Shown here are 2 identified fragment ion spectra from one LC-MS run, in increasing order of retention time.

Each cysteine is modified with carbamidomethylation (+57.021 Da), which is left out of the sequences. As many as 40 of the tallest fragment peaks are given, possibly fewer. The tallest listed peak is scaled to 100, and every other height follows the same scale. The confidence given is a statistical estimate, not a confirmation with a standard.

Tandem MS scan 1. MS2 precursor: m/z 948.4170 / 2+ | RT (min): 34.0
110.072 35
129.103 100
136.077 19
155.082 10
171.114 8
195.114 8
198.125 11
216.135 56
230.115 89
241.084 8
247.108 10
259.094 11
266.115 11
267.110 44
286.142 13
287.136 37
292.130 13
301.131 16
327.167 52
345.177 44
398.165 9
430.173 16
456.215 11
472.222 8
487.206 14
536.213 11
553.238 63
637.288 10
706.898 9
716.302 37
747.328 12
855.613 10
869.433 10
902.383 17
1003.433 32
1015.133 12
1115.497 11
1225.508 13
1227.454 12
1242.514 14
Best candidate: SKEEYQQTWYHEGPN [99%]
Modifications: none
Calculated mass: 1894.8122 Da
Backbone bonds with an ion: 9 of 14
Source protein: U4/U6 small nuclear ribonucleoprotein Prp4 (PRPF4, O43172)
Precursor neutral mass: 1894.819 Da
Peak identities: y2 (230.115); y3 (287.136); y5 (553.238); y6 (716.302); y7 (902.383); y8 (1003.433); b2 (216.135); b3 (345.177); b5 (637.288); y4-H2O (398.165); y5-NH3 (536.213); y10-NH3 (1242.514); b2-H2O (198.125); b3-H2O (327.167); b4-H2O (456.215); b6-H2O (747.328); int. GP (155.082); int. EE-H2O (241.084); int. EE (259.094); int. HE (267.110); int. YQ (292.130); int. YH (301.131); int. YHE (430.173); imm. H (110.072); imm. Y (136.077)

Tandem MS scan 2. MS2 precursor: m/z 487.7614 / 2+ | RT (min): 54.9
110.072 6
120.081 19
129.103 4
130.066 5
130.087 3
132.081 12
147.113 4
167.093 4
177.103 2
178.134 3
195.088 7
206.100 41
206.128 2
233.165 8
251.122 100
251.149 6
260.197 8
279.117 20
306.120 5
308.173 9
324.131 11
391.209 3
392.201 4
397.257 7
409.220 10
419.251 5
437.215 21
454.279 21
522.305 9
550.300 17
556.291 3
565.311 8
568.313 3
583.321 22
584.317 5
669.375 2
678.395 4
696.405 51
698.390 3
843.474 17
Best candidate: MFLEGHLK [99%]
Modifications: none
Calculated mass: 973.5055 Da
Backbone bonds with an ion: 7 of 7
Source protein: U4/U6 small nuclear ribonucleoprotein Prp4 (PRPF4, O43172)
Precursor neutral mass: 973.508 Da
Peak identities: y1 (147.113); y2 (260.197); y3 (397.257); y4 (454.279); y5 (583.321); y6 (696.405); y7 (843.474); b2 (279.117); b3 (392.201); y1-H2O (129.103); y1-NH3 (130.087); y5-H2O (565.311); y6-H2O (678.395); a2 (251.122); int. GH-CO (167.093); int. GH (195.088); int. HL (251.149); int. EGH-H2O (306.120); int. GHL (308.173); int. EGH (324.131); int. LEGH (437.215); imm. H (110.072); imm. F (120.081)

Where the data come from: Sampled organism(s): Homo sapiens. Precursors were fragmented using HCD.